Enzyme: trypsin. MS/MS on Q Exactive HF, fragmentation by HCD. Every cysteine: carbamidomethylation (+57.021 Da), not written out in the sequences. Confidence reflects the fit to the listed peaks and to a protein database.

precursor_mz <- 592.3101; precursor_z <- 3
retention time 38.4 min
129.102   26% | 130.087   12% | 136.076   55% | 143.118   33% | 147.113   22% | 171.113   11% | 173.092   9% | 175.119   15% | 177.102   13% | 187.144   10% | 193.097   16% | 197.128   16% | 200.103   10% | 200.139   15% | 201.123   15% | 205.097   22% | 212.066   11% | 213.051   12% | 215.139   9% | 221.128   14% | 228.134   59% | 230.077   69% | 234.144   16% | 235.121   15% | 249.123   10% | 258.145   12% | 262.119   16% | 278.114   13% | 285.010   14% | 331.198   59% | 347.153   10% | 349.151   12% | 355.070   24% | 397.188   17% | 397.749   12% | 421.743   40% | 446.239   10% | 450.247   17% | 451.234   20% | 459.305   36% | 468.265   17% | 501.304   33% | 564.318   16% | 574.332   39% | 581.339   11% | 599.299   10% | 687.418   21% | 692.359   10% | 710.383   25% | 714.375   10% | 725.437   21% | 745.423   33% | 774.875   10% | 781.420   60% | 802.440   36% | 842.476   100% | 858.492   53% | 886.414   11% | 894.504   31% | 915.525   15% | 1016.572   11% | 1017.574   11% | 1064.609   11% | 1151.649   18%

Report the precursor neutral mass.
First m/z − 1.00728, then × 3: 1773.908 Da.

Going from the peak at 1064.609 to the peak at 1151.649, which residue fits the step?
A difference of 87.040 is observed; it matches serine (S), residue mass 87.032.

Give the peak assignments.
- 147.113: y1 +K
- 234.144: y2 +S
- 331.198: y3 +P
- 581.339: y5 +IH
- 710.383: y6 +E
- 781.420: y7 +A
- 894.504: y8 +L
- 1064.609: y10 +GL
- 1151.649: y11 +S
- 205.097: b2 +FG
- 262.119: b3 +G
- 129.102: y1-H2O
- 130.087: y1-NH3
- 450.247: y4-H2O
- 451.234: y4-NH3
- 564.318: y5-NH3
- 177.102: a2
- 258.145: int(SGL)
- 278.114: int(GGY)
- 349.151: int(GGYA)
- 136.076: Y immonium

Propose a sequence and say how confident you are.
FGGYAQSGLLAEIHPSK (prob. 0.99)

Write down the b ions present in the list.
b2 and b3.